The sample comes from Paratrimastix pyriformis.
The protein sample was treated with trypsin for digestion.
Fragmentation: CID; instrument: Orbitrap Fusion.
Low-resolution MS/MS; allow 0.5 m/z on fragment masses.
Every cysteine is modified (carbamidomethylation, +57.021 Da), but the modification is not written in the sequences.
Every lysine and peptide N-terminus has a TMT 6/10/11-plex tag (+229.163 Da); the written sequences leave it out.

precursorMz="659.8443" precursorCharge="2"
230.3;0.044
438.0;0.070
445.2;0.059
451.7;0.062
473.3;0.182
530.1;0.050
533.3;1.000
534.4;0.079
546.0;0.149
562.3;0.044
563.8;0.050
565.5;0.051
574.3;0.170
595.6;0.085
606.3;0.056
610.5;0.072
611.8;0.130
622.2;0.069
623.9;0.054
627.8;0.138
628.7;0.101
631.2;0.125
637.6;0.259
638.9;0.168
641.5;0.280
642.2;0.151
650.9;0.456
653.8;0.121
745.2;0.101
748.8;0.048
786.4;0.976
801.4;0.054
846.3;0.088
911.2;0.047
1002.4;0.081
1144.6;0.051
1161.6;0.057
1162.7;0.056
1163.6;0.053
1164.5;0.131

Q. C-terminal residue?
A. R = arginine.

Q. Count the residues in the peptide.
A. It contains 11 residues.

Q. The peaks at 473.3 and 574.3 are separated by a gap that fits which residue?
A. A residue mass of 101.0, that of threonine (T), matches the observed gap of 101.0.

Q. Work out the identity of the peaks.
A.
533.3 → y(5)
745.2 → y(7)
846.3 → y(8)
1002.4 → y(10)
473.3 → b(3)
574.3 → b(4)
786.4 → b(6)
1144.6 → b(10)
631.2 → y(6)-NH3
445.2 → a(3)
650.9 → precursor-H2O++
534.4 → y(5) 13C

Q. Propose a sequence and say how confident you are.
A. SGVTPDGATER (very strong)

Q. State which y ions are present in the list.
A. y5, y7, y8 and y10.

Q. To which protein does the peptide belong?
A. Ribonuclease TUDOR 1 (PAPYR_394, A0ABQ8UVL2), residues 392 to 402.